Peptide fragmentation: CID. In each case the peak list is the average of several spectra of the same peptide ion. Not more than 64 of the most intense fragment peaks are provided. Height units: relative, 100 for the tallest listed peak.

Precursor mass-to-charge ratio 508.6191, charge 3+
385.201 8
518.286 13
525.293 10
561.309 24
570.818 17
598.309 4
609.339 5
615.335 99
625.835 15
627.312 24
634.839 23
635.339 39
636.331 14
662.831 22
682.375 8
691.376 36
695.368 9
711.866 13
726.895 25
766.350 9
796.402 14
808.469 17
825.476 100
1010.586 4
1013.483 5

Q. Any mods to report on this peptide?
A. No, there is none to report.

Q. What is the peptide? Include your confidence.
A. AALEEGKPIPTELR
ID confidence: confident, 99%

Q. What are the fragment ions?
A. b4 385.201; y4 518.286; y10-H2O 2+ 561.309; y5-NH3 598.309; y5 615.335; y11-H2O 2+ 625.835; y11 2+ 634.839; y12-H2O 2+ 682.375; y12 2+ 691.376; y13 2+ 726.895; b8 796.402; y7 825.476; y9 1010.586

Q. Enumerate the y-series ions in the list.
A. y4, y5, y7, y9, y11, y12 and y13.